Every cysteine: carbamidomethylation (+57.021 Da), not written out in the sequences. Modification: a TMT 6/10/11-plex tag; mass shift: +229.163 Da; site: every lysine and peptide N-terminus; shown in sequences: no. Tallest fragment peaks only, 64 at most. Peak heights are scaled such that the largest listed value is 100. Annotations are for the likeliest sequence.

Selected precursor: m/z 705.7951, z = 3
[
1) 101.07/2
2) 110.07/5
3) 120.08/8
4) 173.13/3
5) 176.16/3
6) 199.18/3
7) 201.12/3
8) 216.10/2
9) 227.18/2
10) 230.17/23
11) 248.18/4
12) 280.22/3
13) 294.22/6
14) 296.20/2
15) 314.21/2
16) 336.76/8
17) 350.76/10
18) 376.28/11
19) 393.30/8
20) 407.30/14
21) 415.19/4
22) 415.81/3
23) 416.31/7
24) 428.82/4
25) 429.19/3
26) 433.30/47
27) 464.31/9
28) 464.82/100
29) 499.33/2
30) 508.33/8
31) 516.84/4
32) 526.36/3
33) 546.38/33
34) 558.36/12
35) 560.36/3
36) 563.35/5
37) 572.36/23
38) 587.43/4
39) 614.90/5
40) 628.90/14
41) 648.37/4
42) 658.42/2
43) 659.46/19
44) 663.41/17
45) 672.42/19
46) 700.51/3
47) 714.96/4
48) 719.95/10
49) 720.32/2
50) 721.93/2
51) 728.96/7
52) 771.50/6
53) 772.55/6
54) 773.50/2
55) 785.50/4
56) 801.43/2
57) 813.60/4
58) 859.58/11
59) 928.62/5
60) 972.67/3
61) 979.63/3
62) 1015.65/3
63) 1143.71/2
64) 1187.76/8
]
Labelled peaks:
* 376.28 = y1 +K
* 433.30 = y2 +G
* 546.38 = y3 +I
* 659.46 = y4 +L
* 772.55 = y5 +L
* 859.58 = y6 +S
* 972.67 = y7 +I
* 1187.76 = y9 +SQ
* 587.43 = b1 +K
* 294.22 = b1 2+
* 700.51 = b2 +L
* 350.76 = b2 2+
* 813.60 = b3 +I
* 407.30 = b3 2+
* 928.62 = b4 +N[Deamidated]
* 464.82 = b4 2+
* 1015.65 = b5 +S
* 508.33 = b5 2+
* 1143.71 = b6 +Q
* 572.36 = b6 2+
* 628.90 = b7 2+ +I
* 672.42 = b8 2+ +S
* 728.96 = b9 2+ +L
* 785.50 = b10 2+ +L
* 499.33 = b5-H2O 2+
* 563.35 = b6-H2O 2+
* 663.41 = b8-H2O 2+
* 719.95 = b9-H2O 2+
* 173.13 = internal IS-CO
* 199.18 = internal LI-CO
* 201.12 = internal IS
* 216.10 = internal SQ
* 227.18 = internal LI
* 296.20 = internal ISL-H2O
* 314.21 = internal ISL
* 101.07 = imm(Q)
* 230.17 = cleaved tag
Peptide: KLIN[Deamidated]SQISLLIGK (99%)
Modified residues: deamidation on N4; Elemental formula: C89[13C]12H178N19[15N]3O25; Theoretical neutral mass: 2114.3647 Da; Precursor error: -0.6 ppm; Bond coverage: 12 of 12; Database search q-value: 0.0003; Organism: Mus musculus; Observed mass: 2114.363 Da

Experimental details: Organism(s): Mus musculus. Sample conditions: material: CD4+ T cell blasts; extract: streptavidin affinity purification; mixed: p110δ-AviTag vs control pull-down, unstimulated vs TCR-stimulated. Protein digestion was performed with trypsin. Precursors were fragmented using HCD; instrument: Q Exactive Plus.